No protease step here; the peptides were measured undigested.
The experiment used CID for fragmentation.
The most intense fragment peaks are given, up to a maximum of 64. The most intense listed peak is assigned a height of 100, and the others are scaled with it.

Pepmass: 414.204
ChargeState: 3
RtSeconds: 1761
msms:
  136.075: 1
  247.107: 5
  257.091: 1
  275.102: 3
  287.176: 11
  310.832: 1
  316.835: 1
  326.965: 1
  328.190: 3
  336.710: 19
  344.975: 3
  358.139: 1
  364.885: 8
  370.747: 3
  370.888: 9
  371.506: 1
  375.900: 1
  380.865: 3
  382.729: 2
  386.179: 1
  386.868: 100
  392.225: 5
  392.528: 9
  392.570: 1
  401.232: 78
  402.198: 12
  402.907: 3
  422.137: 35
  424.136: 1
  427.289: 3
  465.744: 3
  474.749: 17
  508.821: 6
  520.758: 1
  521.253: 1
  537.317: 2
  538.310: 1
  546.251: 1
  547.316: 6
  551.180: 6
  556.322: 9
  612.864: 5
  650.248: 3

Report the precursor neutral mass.
M = (m/z − 1.00728) × 3 = 1239.590 Da.

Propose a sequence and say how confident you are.
EYM(ox)EVRERI (99%)

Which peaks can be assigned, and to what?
[(136.075, "imm. Y"), (275.102, "b2-H2O"), (287.176, "y4++"), (316.835, "y7+++"), (336.710, "y5++"), (392.225, "y6-H2O++"), (401.232, "y6++"), (422.137, "b3-H2O"), (465.744, "y7-H2O++"), (474.749, "y7++"), (546.251, "b8-H2O++"), (551.180, "b4-H2O"), (556.322, "y4-NH3"), (650.248, "b5-H2O")]